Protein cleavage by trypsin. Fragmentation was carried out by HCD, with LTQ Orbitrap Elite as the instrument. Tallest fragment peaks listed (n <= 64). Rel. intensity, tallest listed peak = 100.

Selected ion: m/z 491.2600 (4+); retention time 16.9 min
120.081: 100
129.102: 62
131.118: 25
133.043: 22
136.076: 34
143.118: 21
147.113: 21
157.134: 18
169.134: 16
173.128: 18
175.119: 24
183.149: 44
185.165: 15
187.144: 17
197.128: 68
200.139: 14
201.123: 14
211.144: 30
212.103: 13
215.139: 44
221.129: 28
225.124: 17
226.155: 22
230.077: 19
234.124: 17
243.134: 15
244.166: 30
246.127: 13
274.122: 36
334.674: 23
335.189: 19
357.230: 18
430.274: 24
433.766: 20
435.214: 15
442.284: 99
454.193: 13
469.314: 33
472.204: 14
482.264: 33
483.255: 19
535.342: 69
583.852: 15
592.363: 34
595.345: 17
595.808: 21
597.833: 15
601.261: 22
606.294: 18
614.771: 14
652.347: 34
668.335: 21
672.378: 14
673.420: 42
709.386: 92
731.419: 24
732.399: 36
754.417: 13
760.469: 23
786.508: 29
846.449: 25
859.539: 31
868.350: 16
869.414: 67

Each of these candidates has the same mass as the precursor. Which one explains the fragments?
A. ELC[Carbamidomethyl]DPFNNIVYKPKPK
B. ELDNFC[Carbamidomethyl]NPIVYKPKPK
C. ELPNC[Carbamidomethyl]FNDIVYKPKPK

It is B, ELDNFC[Carbamidomethyl]NPIVYKPKPK. Ion types: b and y; matched: 7 for A, 12 for B and 7 for C.

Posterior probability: 99%
Fragment annotation: {"F immonium": 120.081, "y1-18": 129.102, "C(cam) immonium": 133.043, "Y immonium": 136.076, "y1": 147.113, "a2": 215.139, "b2-18": 225.124, "y2-18": 226.155, "b2": 243.134, "y2": 244.166, "y9(3+)": 357.230, "y7(2+)": 430.274, "b4-18": 454.193, "y4": 469.314, "b4": 472.204, "y9(2+)": 535.342, "y10-17(2+)": 583.852, "y10(2+)": 592.363, "b5-18": 601.261, "y11(2+)": 672.378, "y6": 760.469, "y7": 859.539}